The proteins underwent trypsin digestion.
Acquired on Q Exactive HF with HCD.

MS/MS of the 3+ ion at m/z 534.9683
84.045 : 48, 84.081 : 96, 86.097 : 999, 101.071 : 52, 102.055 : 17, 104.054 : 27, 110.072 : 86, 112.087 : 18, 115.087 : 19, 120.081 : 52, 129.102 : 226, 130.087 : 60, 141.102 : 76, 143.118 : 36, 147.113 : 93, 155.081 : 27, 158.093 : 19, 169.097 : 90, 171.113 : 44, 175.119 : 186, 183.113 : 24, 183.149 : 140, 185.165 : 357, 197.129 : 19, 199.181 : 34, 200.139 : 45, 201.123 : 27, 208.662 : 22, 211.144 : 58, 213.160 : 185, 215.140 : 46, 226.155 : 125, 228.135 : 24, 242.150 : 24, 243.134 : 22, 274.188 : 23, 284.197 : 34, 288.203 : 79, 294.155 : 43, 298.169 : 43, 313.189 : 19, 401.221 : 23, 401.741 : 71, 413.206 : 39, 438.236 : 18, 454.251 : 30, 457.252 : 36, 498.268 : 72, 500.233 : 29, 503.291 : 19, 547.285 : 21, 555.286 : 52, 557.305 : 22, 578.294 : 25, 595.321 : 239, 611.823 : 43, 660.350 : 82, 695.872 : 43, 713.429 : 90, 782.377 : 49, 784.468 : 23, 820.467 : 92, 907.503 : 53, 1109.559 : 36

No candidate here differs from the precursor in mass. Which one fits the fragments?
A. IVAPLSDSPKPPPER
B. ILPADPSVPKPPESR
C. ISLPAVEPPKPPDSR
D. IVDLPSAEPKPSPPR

Selected: A, IVAPLSDSPKPPPER.

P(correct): 0.99
Peak annotations:
- 86.097: immonium L/I
- 185.165: a2
- 595.321: y5
- 175.119: y1
- 213.160: b2
- 183.149: internal-PL-CO
- 226.155: internal-PK
- 84.081: immonium K-NH3
- 820.467: y7
- 169.097: internal-AP
- 660.350: y12 2+
- 141.102: internal-AP-CO
- 498.268: y4
- 211.144: internal-PL
- 907.503: y8
- 555.286: y10 2+
- 84.045: immonium E-H2O
- 171.113: internal-VA
- 695.872: y13 2+
- 611.823: y11 2+
- 413.206: internal-PLSD
- 143.118: internal-VA-CO
- 1109.559: y10
- 284.197: b3
- 454.251: y8 2+
- 500.233: internal-PLSDS
- 201.123: internal-LS
- 578.294: y5-NH3
- 183.113: internal-LS-H2O
- 313.189: internal-SPK
- 158.093: y1-NH3
- 112.087: immonium R-NH3
- 102.055: immonium E